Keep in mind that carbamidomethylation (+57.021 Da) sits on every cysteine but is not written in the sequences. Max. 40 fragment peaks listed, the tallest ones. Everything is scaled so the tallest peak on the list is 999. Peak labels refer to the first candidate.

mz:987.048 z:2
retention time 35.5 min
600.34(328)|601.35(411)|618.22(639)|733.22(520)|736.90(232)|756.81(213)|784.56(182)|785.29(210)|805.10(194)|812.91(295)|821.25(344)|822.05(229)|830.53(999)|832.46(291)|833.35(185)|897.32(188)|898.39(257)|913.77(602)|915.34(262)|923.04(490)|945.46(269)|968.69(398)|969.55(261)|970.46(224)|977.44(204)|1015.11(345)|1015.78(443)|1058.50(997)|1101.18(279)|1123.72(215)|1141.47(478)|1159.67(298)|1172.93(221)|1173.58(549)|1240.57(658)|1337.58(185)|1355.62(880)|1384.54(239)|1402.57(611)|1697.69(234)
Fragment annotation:
mz,ion
618.22,y5
733.22,y6
832.46,y7
945.46,y8
1058.50,y9
1173.58,y10
1402.57,y12
830.53,y14(2+)
915.34,b8
1141.47,b10
1240.57,b11
1355.62,b12
1697.69,b15
756.81,y13-18(2+)
897.32,b8-18
898.39,b8-17
1337.58,b12-18
833.35,y7+i
Possible peptides:
1. VVDEKTKDLIVDQTIEK | near certain, 99%
Modified residues: none
Calculated mass: 1972.0728 Da
Explained intensity: 56%
Bonds covered: 9 of 16
Species: Homo sapiens
Precursor neutral mass: 1972.081 Da

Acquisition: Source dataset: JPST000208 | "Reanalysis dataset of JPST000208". The sample material stems from Homo sapiens. Experimental condition: material: cultured cells; health: colorectal cancer; mixed cell lines: SW480 (non-metastatic) and SW620 (metastatic). Digested with trypsin. Mass spectrometer used: LTQ Orbitrap Velos. Fragments were measured at unit resolution, so match them within 0.5 m/z.